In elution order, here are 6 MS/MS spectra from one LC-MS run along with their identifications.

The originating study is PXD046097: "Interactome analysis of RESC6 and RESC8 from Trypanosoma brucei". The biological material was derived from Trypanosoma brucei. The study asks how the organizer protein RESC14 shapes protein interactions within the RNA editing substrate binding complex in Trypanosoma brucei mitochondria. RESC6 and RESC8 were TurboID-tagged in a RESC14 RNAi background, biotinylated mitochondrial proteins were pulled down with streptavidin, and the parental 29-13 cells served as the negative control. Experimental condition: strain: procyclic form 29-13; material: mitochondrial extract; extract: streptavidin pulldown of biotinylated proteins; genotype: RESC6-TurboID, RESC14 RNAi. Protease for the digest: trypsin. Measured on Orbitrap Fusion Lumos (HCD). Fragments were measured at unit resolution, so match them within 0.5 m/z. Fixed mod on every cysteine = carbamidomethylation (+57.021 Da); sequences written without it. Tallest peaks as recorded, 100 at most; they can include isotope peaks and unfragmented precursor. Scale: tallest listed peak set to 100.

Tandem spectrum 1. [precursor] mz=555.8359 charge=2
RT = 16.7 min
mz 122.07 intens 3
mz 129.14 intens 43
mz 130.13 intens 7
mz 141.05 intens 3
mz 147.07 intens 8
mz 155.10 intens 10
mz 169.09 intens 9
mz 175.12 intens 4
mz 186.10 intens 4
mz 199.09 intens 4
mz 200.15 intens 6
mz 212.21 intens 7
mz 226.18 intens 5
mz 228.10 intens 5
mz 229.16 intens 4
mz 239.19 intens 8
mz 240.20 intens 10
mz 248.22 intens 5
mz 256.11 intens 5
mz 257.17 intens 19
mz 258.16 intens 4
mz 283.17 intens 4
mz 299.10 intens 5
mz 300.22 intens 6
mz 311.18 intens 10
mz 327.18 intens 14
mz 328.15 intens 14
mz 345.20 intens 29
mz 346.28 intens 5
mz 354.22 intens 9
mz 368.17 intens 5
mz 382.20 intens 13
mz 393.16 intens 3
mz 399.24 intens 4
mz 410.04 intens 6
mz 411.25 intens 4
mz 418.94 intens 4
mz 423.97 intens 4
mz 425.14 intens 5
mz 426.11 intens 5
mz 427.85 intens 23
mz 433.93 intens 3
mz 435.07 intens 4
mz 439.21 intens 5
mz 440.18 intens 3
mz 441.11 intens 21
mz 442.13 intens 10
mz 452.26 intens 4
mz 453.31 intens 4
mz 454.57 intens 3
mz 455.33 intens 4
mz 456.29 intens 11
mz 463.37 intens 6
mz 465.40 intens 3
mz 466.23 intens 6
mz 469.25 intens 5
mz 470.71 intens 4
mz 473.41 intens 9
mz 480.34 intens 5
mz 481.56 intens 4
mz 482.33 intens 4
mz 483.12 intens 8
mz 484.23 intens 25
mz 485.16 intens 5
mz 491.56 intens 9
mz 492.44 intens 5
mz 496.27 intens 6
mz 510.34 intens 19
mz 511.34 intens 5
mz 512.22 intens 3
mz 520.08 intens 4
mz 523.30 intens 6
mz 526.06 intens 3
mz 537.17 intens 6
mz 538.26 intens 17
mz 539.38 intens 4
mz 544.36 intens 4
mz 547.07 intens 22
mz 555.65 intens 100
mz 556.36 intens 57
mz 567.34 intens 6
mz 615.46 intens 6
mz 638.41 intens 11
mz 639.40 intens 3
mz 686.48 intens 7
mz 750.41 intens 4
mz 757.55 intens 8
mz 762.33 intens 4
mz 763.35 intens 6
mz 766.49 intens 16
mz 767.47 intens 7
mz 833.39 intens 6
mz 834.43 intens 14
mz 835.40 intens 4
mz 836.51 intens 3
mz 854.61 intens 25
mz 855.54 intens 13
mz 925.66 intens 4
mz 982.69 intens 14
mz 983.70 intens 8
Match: KGAPAAAAKPTK (high, 99%)
Fragment annotation:
- 147.07: y1
- 248.22: y2
- 345.20: y3
- 473.41: y4
- 544.36: y5
- 615.46: y6
- 686.48: y7
- 757.55: y8
- 854.61: y9
- 427.85: y9²⁺
- 925.66: y10
- 982.69: y11
- 186.10: b2
- 257.17: b3
- 354.22: b4
- 425.14: b5
- 496.27: b6
- 567.34: b7
- 638.41: b8
- 766.49: b9
- 129.14: y1-H2O
- 455.33: y4-H2O
- 456.29: y4-NH3
- 169.09: b2-NH3
- 239.19: b3-H2O
- 240.20: b3-NH3
- 547.07: prec-H2O²⁺
- 639.40: b8 13C
- 767.47: b9 13C
- 855.54: y9 13C
- 983.70: y11 13C

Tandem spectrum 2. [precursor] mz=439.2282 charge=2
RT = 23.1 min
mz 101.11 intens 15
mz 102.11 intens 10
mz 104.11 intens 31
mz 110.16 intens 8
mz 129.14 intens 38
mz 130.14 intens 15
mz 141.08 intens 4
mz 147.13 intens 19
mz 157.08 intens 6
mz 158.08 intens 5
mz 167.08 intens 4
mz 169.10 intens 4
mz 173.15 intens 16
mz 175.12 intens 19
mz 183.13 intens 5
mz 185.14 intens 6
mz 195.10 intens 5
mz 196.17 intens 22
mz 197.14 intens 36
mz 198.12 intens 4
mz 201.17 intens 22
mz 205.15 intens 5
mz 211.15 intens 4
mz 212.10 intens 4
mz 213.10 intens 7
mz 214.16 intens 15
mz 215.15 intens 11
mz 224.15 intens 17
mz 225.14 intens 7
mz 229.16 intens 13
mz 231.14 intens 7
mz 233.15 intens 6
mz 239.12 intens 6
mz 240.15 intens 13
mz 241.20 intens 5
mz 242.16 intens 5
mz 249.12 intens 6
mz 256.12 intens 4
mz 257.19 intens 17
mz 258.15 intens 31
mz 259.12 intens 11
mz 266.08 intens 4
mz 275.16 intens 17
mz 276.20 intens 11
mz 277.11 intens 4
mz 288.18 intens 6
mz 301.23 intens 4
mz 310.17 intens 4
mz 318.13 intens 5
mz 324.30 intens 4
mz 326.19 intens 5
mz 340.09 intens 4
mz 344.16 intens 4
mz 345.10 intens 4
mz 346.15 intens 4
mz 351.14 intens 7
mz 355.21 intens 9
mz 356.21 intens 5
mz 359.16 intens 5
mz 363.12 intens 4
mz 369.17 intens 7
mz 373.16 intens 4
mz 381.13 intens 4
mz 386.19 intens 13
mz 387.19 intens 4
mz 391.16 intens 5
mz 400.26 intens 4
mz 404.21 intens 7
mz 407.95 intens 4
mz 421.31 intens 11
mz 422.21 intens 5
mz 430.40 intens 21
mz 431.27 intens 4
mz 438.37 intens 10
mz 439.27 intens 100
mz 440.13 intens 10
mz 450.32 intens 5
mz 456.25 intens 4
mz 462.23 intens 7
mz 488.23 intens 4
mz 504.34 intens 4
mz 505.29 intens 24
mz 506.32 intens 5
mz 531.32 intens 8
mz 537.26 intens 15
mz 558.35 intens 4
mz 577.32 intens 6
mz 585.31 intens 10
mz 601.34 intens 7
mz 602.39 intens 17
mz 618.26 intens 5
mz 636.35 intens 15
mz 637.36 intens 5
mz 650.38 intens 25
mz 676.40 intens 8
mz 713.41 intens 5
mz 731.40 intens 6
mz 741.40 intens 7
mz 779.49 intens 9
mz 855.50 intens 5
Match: QLMTEQK (high, 99%)
Fragment annotation:
- 147.13: y1
- 275.16: y2
- 404.21: y3
- 505.29: y4
- 636.35: y5
- 242.16: b2
- 373.16: b3
- 731.40: b6
- 129.14: y1-H2O
- 257.19: y2-H2O
- 224.15: b2-H2O
- 355.21: b3-H2O
- 456.25: b4-H2O
- 585.31: b5-H2O
- 713.41: b6-H2O
- 101.11: a1
- 214.16: a2
- 430.40: prec-H2O²⁺
- 104.11: imm M
- 506.32: y4 13C
- 637.36: y5 13C

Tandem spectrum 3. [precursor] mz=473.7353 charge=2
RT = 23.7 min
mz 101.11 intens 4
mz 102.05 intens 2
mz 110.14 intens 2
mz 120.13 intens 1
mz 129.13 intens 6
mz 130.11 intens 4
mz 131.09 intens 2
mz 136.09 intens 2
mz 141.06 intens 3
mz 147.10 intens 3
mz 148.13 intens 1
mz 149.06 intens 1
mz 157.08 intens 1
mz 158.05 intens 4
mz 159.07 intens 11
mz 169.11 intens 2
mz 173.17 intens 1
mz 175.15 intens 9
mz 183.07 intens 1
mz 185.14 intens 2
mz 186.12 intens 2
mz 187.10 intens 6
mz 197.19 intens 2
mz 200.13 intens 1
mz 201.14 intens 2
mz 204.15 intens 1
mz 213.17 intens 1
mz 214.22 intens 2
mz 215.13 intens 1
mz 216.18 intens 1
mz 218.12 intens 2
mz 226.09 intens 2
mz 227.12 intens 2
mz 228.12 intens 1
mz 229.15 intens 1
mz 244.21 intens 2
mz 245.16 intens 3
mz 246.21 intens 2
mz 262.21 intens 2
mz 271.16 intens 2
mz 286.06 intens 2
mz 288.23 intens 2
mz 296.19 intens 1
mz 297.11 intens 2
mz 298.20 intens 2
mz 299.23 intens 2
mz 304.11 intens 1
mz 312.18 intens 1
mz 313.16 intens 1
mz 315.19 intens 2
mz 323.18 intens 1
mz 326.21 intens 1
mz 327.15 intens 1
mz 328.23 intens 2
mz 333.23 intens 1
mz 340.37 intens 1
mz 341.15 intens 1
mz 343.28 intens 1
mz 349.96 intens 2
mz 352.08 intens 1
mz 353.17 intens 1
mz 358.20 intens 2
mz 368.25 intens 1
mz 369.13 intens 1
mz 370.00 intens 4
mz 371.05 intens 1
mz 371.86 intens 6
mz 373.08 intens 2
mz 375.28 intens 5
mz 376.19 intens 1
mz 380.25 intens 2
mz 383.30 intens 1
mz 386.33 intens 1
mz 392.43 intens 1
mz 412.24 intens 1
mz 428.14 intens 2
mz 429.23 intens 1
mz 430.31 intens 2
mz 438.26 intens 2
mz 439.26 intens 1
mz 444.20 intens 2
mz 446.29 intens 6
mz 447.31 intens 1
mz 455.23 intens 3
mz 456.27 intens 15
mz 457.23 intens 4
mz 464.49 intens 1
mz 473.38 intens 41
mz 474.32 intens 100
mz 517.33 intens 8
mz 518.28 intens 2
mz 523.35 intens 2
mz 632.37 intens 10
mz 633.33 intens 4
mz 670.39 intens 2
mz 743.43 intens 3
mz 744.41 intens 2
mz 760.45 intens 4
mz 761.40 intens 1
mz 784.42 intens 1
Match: DAQDAASLR (high, 99%)
Fragment annotation:
- 175.15: y1
- 288.23: y2
- 375.28: y3
- 446.29: y4
- 517.33: y5
- 632.37: y6
- 760.45: y7
- 187.10: b2
- 315.19: b3
- 271.16: y2-NH3
- 358.20: y3-NH3
- 169.11: b2-H2O
- 297.11: b3-H2O
- 298.20: b3-NH3
- 159.07: a2
- 376.19: y3 13C
- 447.31: y4 13C
- 518.28: y5 13C
- 633.33: y6 13C
- 761.40: y7 13C

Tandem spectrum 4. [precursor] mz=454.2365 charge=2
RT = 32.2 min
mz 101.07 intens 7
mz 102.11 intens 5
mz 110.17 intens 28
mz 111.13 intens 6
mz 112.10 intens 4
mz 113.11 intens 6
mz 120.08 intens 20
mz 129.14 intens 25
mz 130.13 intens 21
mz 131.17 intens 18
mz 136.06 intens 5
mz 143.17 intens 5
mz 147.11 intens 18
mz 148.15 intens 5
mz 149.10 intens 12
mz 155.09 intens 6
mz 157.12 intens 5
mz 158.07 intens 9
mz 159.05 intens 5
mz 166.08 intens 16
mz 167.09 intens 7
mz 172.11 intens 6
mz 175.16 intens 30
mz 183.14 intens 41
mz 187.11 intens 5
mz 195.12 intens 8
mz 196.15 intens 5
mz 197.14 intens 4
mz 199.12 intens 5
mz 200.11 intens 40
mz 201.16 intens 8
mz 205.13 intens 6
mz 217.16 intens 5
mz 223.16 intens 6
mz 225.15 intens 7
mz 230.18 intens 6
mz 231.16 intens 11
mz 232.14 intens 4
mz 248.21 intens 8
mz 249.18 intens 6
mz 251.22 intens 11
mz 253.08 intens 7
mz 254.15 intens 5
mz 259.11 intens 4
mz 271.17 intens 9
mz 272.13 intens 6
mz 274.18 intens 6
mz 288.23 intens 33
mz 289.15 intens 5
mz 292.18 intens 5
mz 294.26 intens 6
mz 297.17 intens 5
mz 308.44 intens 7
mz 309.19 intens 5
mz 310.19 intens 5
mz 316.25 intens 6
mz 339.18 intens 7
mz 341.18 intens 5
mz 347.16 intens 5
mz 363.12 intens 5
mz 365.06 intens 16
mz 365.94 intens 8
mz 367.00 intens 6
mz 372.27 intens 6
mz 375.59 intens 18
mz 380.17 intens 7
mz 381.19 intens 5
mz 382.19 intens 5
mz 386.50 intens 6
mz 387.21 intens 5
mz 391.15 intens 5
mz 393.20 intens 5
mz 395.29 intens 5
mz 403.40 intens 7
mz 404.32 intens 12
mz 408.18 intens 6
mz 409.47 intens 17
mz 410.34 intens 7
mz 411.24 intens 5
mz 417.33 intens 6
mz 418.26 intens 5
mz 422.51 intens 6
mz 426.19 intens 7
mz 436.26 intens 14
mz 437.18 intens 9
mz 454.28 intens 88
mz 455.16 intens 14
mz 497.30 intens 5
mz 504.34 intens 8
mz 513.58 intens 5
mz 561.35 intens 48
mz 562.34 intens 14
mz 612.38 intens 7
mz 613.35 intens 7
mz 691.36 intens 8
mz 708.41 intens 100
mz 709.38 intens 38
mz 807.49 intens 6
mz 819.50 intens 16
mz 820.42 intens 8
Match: AQFGSELR (high, 99%)
Fragment annotation:
- 175.16: y1
- 288.23: y2
- 417.33: y3
- 504.34: y4
- 561.35: y5
- 708.41: y6
- 200.11: b2
- 347.16: b3
- 404.32: b4
- 157.12: y1-H2O
- 158.07: y1-NH3
- 271.17: y2-NH3
- 691.36: y6-NH3
- 819.50: y7-NH3
- 183.14: b2-NH3
- 387.21: b4-NH3
- 172.11: a2
- 120.08: imm F
- 562.34: y5 13C
- 709.38: y6 13C
- 820.42: y7-NH3 13C

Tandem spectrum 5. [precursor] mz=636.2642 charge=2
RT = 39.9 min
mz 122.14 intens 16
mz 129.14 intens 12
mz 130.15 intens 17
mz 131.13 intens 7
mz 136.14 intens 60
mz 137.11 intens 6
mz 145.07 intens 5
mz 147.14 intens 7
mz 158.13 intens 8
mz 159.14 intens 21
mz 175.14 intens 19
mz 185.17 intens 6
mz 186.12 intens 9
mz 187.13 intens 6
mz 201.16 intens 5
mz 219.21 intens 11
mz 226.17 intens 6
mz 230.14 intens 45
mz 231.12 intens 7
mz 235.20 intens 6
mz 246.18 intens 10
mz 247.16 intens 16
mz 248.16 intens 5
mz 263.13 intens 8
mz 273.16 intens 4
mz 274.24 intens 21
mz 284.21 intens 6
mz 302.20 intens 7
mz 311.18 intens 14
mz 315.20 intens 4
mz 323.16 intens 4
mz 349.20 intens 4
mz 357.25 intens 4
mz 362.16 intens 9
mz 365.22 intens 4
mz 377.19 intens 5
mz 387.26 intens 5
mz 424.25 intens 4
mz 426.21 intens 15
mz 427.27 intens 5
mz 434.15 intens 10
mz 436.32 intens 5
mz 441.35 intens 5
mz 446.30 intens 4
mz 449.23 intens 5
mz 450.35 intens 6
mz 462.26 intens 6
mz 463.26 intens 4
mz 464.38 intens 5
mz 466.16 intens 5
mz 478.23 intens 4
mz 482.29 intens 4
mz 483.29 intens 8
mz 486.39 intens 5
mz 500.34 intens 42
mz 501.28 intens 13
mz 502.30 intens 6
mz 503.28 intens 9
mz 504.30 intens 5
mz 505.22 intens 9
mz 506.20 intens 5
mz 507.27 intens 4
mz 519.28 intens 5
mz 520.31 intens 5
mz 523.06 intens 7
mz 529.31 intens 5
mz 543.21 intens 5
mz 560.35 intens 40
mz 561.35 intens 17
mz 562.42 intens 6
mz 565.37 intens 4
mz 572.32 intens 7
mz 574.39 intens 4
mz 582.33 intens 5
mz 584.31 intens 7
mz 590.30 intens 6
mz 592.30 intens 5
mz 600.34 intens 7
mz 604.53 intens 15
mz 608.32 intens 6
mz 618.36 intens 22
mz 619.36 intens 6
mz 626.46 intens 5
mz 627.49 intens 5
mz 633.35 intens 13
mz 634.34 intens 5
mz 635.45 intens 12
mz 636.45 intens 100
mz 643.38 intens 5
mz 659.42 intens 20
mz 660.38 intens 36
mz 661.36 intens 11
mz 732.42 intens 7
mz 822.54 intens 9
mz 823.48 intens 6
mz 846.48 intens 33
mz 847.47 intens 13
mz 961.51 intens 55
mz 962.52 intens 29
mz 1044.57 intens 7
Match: YM[Oxidation]DWCPEVR (high, 99%)
Fragment annotation:
- 175.14: y1
- 274.24: y2
- 500.34: y4
- 660.38: y5
- 846.48: y6
- 961.51: y7
- 311.18: b2
- 426.21: b3
- 158.13: y1-NH3
- 482.29: y4-H2O
- 483.29: y4-NH3
- 643.38: y5-NH3
- 584.31: a4
- 627.49: prec-H2O²⁺
- 159.14: imm W
- 427.27: b3 13C
- 501.28: y4 13C
- 661.36: y5 13C
- 847.47: y6 13C
- 962.52: y7 13C

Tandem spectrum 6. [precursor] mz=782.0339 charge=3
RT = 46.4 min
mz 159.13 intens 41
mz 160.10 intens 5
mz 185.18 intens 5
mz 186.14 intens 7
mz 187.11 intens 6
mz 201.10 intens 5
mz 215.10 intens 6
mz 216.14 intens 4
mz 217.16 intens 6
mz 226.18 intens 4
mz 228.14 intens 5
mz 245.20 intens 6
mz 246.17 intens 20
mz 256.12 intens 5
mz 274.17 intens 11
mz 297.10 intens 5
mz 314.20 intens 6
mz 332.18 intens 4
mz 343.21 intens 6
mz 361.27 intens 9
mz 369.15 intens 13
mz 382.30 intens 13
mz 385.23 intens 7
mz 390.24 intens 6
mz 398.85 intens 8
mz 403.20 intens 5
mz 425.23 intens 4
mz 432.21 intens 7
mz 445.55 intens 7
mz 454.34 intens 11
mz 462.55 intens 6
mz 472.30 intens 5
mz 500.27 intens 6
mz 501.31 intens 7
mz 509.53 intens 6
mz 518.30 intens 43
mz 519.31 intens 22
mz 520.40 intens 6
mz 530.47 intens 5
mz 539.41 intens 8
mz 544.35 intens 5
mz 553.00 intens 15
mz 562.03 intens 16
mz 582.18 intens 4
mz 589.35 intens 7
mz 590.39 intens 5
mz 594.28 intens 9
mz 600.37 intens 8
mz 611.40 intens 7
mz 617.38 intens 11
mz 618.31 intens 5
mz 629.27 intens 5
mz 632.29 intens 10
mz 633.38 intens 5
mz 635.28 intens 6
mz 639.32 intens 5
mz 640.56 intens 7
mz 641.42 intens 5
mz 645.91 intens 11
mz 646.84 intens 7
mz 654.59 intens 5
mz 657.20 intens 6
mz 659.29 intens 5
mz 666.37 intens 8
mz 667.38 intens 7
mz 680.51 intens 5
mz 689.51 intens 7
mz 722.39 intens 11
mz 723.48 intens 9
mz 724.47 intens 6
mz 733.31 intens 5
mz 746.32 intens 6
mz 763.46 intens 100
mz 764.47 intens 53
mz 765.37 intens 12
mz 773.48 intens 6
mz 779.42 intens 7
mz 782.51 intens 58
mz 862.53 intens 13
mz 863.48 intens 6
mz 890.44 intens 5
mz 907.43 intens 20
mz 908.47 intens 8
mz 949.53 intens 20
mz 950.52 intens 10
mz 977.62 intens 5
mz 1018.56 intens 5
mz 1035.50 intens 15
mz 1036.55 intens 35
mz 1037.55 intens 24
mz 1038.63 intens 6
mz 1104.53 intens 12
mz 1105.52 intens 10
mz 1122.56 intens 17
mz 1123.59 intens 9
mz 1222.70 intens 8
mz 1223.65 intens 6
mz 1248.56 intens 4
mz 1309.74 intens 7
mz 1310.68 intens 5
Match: ACHPQQGQQSWSSVPFSADVK (high, 99%)
Fragment annotation:
- 246.17: y2
- 361.27: y3
- 432.21: y4
- 666.37: y6
- 763.46: y7
- 382.30: y7²⁺
- 862.53: y8
- 949.53: y9
- 1036.55: y10
- 1222.70: y11
- 1309.74: y12
- 369.15: b3
- 594.28: b5
- 722.39: b6
- 779.42: b7
- 390.24: b7²⁺
- 907.43: b8
- 454.34: b8²⁺
- 1035.50: b9
- 518.30: b9²⁺
- 1122.56: b10
- 562.03: b10²⁺
- 343.21: y3-H2O
- 501.31: y5-H2O
- 890.44: b8-NH3
- 1104.53: b10-H2O
- 553.00: b10-H2O²⁺
- 645.91: b11-H2O²⁺
- 159.13: imm W
- 764.47: y7 13C
- 863.48: y8 13C
- 908.47: b8 13C
- 950.52: y9 13C
- 1037.55: y10 13C
- 1105.52: b10-H2O 13C
- 1123.59: b10 13C
- 1223.65: y11 13C
- 1310.68: y12 13C